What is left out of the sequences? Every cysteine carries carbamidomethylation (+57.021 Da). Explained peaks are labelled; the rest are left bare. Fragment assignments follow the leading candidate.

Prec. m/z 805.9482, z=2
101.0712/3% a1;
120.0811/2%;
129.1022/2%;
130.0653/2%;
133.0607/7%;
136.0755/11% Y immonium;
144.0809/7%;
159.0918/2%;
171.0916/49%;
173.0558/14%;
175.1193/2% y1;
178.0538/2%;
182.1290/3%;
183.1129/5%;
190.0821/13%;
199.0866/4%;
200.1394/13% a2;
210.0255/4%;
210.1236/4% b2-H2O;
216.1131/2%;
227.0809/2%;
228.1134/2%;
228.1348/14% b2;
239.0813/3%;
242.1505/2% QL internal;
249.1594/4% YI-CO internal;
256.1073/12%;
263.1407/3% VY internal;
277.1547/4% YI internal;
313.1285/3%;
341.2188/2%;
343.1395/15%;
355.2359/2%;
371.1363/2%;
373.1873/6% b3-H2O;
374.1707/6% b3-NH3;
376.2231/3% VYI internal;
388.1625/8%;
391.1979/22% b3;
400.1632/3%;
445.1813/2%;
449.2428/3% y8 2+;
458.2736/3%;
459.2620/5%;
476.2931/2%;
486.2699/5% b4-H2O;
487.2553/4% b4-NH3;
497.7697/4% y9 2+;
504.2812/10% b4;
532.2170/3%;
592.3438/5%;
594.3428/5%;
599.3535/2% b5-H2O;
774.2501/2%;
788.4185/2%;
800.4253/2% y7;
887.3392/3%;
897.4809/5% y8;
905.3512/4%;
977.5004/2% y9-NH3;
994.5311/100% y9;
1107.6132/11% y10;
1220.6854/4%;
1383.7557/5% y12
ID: QVYILPPPAEQLSR
Est. probability: 0.99
Calculated monoisotopic mass: 1609.8828 Da; Precursor mass error: -0.6 ppm; Matched intensity: 54%; Bond coverage: 7 of 13; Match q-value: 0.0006; Cleavage: one end was not made by the enzyme; Order not shown by the fragments: Q1-V2, P8-S13

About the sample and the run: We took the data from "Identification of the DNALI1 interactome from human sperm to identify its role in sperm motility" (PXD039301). Species sampled: Homo sapiens. Sperm lysed in RIPA buffer, immunoprecipitated with anti-DNALI1 or IgG on protein A/G beads, separated by SDS-PAGE, silver stained, in-gel trypsin digested; nanoLC C18 95-min gradient, Orbitrap HCD DDA. The sample: material: sperm; treatment: anti-DNALI1 immunoprecipitation; extract: immunoprecipitate, in-gel digest. For digestion, trypsin was used. For these measurements the instrument was Orbitrap Fusion. Where isotope peaks gave a fragment's charge, it was converted to its singly charged m/z.